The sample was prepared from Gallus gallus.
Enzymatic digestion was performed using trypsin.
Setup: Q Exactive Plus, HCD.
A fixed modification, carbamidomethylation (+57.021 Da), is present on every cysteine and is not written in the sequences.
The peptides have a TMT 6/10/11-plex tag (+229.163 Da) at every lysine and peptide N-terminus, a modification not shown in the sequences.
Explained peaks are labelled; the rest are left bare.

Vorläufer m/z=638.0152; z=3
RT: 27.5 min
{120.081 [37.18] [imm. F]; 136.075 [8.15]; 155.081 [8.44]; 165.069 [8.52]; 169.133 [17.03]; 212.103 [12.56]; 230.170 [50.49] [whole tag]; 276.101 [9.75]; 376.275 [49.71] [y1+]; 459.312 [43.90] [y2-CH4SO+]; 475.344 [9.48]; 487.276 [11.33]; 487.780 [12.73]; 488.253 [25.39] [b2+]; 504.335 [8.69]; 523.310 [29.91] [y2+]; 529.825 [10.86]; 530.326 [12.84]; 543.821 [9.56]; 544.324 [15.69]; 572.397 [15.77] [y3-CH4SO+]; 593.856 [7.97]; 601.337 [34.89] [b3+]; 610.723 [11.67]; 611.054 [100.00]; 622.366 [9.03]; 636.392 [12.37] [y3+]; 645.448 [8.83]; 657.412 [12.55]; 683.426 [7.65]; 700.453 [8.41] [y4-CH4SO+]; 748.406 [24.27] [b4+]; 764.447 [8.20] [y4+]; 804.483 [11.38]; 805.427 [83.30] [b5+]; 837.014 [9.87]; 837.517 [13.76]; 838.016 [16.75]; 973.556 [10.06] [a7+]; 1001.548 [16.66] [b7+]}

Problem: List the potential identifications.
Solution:
- EEIFGPVM[Oxidation]QIM[Oxidation]K - confident